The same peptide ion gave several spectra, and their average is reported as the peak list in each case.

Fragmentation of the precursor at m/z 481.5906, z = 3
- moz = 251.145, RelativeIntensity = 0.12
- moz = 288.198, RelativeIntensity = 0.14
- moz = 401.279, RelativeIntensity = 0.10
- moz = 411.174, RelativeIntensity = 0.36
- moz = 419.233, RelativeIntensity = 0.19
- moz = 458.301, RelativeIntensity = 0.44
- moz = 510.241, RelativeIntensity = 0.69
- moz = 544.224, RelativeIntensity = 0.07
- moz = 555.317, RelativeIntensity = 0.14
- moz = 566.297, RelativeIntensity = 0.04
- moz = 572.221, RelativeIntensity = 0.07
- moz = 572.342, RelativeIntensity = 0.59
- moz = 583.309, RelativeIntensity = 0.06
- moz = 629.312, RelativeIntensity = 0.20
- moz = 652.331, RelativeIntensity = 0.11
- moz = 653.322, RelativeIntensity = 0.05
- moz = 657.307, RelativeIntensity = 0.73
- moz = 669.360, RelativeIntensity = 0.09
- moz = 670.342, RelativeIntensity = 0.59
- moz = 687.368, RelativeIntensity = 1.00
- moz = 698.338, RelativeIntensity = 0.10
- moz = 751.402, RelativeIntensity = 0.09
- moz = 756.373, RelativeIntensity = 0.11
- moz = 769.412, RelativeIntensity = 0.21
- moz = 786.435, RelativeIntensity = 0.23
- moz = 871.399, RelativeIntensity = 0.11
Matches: {"LHC(cam)VFVDNGLLR": 0.99}
Mods: carbamidomethylation on C3
Chemical formula: C64H103N19O17S
Theoretical neutral mass: 1441.7500 Da
Intensity explained: 89%
What each peak is:
251.145 b2
288.198 y2
401.279 y3
411.174 b3
458.301 y4
510.241 b4
544.224 internal HC(cam)VF
555.317 y5-NH3
572.342 y5
629.312 a5
657.307 b5
669.360 y6-H2O
670.342 y6-NH3
687.368 y6
756.373 b6
769.412 y7-NH3
786.435 y7
871.399 b7

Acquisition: Taxon: Zea mays. MS2 fragmentation method: CID.